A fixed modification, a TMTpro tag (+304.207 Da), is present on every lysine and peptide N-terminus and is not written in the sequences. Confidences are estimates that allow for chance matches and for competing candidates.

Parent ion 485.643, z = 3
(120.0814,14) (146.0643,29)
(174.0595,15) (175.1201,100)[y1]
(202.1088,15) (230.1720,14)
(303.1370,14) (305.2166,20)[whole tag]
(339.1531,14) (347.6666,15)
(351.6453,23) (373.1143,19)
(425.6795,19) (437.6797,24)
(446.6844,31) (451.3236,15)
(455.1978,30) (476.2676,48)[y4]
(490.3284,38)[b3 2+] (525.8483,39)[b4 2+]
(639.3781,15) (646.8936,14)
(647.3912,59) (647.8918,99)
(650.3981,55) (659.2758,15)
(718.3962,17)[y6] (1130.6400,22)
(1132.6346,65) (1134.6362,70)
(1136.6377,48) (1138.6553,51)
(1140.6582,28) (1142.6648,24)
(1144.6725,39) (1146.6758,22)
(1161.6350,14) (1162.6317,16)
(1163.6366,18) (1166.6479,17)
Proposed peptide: KIEAMVR
Confidence: 0.95
Mods: only the fixed ones; Chemical formula: C52[13C]14H117N13[15N]4O16S; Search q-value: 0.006; Protein match: WD repeat-containing protein 19 (Wdr19, Q3UGF1); Residues: 1233-1239; Neutral mass: 1453.907 Da; Residues the ladder does not order: I2-E3, M5-V6

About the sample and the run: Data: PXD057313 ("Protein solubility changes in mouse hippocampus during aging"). Sample from Mus musculus. Enzymatic digestion was performed using trypsin. Note that the data were acquired on Orbitrap Exploris 480 with HCD fragmentation.